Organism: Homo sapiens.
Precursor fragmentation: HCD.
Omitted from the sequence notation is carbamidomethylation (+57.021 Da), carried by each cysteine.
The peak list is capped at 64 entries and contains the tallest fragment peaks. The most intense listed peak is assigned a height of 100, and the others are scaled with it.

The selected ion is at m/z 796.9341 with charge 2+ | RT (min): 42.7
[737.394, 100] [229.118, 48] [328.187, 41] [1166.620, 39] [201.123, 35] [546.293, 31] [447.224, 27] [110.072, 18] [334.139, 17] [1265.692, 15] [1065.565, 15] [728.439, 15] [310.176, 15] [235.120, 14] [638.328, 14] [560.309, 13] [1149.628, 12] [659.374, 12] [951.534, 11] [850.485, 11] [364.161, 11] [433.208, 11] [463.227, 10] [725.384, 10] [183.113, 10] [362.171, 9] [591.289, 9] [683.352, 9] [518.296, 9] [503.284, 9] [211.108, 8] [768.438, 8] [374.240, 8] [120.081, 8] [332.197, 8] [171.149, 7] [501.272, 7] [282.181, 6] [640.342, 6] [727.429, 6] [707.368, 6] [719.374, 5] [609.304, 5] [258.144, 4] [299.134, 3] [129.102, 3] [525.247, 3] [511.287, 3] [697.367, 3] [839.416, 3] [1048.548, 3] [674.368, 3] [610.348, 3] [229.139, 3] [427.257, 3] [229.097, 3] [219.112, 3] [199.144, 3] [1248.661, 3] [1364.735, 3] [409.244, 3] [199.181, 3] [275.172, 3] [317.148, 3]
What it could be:
  EVVVTNTIPHEVQK: 99%
PTMs: none
Molecular formula: C70H117N19O23
Cleavages seen: 11 of 13
Source protein: Phosphoribosyl pyrophosphate synthase-associated protein 2 (PRPSAP2, O60256)
Organism: Homo sapiens
Marked peaks: 110.072 immonium H | 129.102 y1-18 | 171.149 internal VV-28 | 199.144 internal VV | 201.123 a2 | 211.108 b2-18 | 229.118 b2 | 235.120 internal PH | 258.144 y2-17 | 275.172 y2 | 299.134 internal TNT-18 | 310.176 b3-18 | 317.148 internal TNT | 328.187 b3 | 364.161 internal PHE | 374.240 y3 | 409.244 b4-18 | 427.257 b4 | 463.227 internal PHEV | 503.284 y4 | 591.289 internal PHEVQ | 640.342 y5 | 674.368 y12-17^2 | 725.384 b7-18 | 737.394 y6 | 850.485 y7 | 951.534 y8 | 1048.548 y9-17 | 1065.565 y9 | 1166.620 y10 | 1248.661 y11-17 | 1265.692 y11